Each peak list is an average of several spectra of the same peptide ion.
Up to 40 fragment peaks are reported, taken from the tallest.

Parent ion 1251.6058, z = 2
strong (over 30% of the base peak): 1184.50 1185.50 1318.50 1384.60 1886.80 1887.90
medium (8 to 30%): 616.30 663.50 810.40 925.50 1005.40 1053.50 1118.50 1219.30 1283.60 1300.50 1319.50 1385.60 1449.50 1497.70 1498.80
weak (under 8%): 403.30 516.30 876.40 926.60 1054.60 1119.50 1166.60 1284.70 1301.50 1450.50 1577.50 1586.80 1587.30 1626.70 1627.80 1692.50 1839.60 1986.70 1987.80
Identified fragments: y3 +DLR at 403.30, y4 +I at 516.30, y5 +F at 663.50, y6 +F at 810.40, y7 +D at 925.50, y8 +Q at 1053.50, y9 +M at 1184.50, y10 +V at 1283.60, y11 +T at 1384.60, y12 +I at 1497.70, y13 +E at 1626.70, y15 +PY at 1886.80, b6 at 616.30, b8 +PY at 876.40, b9 +E at 1005.40, b10 +I at 1118.50, b11 +T at 1219.30, b12 +V at 1318.50, b13 +M at 1449.50, b14 +Q at 1577.50, b15 +D at 1692.50, b16 +F at 1839.60, b17 +F at 1986.70, b12-H2O at 1300.50, y7 13C at 926.60, y8 13C at 1054.60, b10 13C at 1119.50, y9 13C at 1185.50, y10 13C at 1284.70, b12-H2O 13C at 1301.50, b12 13C at 1319.50, y11 13C at 1385.60, b13 13C at 1450.50, y12 13C at 1498.80, y13 13C at 1627.80, y15 13C at 1887.90, b17 13C at 1987.80
Top candidate: GIC(+57.02)VADPYEITVMQDFFIDLR
Confidence: near certain
Not ruled out: nothing close
Monoisotopic mass: 2501.1971 Da; Backbone bonds with an ion: 12 of 20; Protein match: Complement C3 (C3, P01026); Location: 814-834; Organism: Rattus norvegicus; Stretches of unproven order: G1-D6, P7-Y8, D19-R21

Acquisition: The sample under study is from Rattus norvegicus. Method used for fragmentation: CID. Fragment masses are of low resolution, good to about 0.5 m/z.